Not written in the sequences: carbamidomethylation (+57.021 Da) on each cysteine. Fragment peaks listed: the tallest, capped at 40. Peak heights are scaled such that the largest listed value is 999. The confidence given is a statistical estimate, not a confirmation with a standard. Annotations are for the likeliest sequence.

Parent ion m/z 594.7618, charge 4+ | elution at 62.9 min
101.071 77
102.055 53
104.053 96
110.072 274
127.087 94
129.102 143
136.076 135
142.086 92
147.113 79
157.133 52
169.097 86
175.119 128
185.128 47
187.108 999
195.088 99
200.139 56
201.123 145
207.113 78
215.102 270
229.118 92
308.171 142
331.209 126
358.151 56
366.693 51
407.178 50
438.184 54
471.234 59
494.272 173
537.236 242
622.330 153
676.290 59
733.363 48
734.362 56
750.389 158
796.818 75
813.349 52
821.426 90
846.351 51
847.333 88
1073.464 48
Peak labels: 147.113 [y1 +K], 438.184 [y3 +CM], 676.290 [y5 +TH], 813.349 [y6 +H], 407.178 [y6++], 1073.464 [y8 +PY], 537.236 [y8++], 796.818 [y13++], 846.351 [y14++ +V], 215.102 [b2 +DV], 129.102 [y1-H2O], 187.108 [a2], 195.088 [int(GH)], 308.171 [int(LGH)], 358.151 [int(GHY)], 471.234 [int(LGHY)], 102.055 [immonium E], 104.053 [immonium M], 110.072 [immonium H], 136.076 [immonium Y]
Likeliest peptide: DVLGHYVGSMEDPYHTHCMK
Assignment confidence: 0.90
PTMs: only the fixed ones
Chemical formula: C102H150N28O32S3
Monoisotopic mass: 2375.0133 Da
Mass error: +2.0 ppm
Intensity explained: 62%
Bonds covered: 8 of 19
Protein match: Nebulin (NEB, P20929)
Protein positions: 676-695
Taxon: Homo sapiens
Order not shown by the fragments: D1-V2, L3-Y6, G8-D12, P13-Y14, T16-H17, C18-M19

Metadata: The sample is from Homo sapiens. Proteins were subjected to digestion with trypsin. Method used for fragmentation: HCD.